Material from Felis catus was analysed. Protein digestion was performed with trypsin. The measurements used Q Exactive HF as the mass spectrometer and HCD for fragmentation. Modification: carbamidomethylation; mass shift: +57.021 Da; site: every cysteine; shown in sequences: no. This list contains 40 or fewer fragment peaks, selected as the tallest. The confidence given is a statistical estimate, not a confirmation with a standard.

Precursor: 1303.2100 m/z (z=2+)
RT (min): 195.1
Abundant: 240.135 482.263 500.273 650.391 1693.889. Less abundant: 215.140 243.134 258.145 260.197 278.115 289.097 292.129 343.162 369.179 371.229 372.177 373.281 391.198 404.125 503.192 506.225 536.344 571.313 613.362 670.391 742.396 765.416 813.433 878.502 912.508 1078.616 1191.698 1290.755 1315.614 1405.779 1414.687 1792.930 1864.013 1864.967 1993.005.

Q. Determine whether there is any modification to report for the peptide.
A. Negative.

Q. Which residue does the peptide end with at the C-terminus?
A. K = lysine.

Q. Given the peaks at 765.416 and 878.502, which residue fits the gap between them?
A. The residue mass of leucine or isoleucine (L/I) is 113.084, which matches the gap of 113.086.

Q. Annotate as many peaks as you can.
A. 260.197 (y2 +IK) | 373.281 (y3 +L) | 536.344 (y4 +Y) | 650.391 (y5 +N) | 765.416 (y6 +D) | 878.502 (y7 +L) | 1078.616 (y9 +SL) | 1191.698 (y10 +L) | 1290.755 (y11 +V) | 1405.779 (y12 +D) | 1693.889 (y14 +CQ) | 1792.930 (y15 +V) | 1864.013 (y16 +A) | 1993.005 (y17 +E) | 243.134 (b2 +IE) | 371.229 (b3 +K) | 500.273 (b4 +E) | 613.362 (b5 +L) | 742.396 (b6 +E) | 813.433 (b7 +A) | 912.508 (b8 +V) | 1315.614 (b11 +CQD) | 1414.687 (b12 +V) | 482.263 (b4-H2O) | 215.140 (a2) | 240.135 (EK-H2O internal) | 258.145 (EK internal) | 278.115 (NY internal) | 289.097 (CQ internal) | 343.162 (QDV internal) | 372.177 (ELE internal) | 391.198 (NYL internal) | 404.125 (CQD internal) | 503.192 (VCQD internal) | 506.225 (LDNY internal)

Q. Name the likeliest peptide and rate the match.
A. IEKELEAVCQDVLSLLDNYLIK, probability 99%

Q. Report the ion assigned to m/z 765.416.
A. Identity of m/z 765.416: y6 - the last 6 residues (DNYLIK), charge 1+.

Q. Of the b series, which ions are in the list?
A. b2, b3, b4, b5, b6, b7, b8, b11 and b12.

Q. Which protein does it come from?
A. 14-3-3 domain-containing protein (YWHAG, A0ABI7WEA2), residues 89 to 110.